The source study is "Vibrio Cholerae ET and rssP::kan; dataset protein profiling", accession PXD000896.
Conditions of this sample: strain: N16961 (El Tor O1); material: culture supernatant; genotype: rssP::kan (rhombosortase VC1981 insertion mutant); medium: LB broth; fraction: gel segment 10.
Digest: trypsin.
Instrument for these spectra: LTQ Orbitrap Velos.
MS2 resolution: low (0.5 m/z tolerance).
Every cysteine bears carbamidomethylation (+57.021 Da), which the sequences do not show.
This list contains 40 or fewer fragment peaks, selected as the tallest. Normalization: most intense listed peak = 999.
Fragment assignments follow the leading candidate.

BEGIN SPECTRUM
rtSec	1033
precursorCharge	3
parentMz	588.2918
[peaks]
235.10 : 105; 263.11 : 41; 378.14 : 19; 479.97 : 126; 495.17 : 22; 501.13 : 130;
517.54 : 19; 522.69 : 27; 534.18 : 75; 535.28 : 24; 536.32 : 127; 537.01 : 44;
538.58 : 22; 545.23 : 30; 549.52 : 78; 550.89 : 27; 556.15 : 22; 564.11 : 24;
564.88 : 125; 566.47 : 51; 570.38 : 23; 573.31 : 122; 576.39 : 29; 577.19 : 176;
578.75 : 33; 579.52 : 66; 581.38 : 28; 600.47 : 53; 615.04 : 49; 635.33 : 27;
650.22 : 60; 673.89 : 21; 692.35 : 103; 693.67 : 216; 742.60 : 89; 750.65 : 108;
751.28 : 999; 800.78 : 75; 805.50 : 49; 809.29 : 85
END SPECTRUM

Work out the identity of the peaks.
635.33 (y5) | 692.35 (y6) | 805.50 (y7) | 581.38 (y10++) | 693.67 (y12++) | 751.28 (y13++) | 501.13 (y13+++) | 263.11 (b2) | 378.14 (b3) | 479.97 (b8++) | 536.32 (b9++) | 564.88 (b10++) | 600.47 (b11++) | 673.89 (b12++) | 235.10 (a2)

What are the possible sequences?
YVDSHRAELGAFQNR
Estimated probability: 0.99

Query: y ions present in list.
y5, y6, y7, y10, y12 and y13.

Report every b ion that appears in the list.
b2, b3, b8, b9, b10, b11 and b12.

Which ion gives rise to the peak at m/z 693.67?
Peak m/z 693.67 -> y12++: the last 12 residues (SHRAELGAFQNR), charge 2+.

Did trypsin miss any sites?
1 missed: after R6.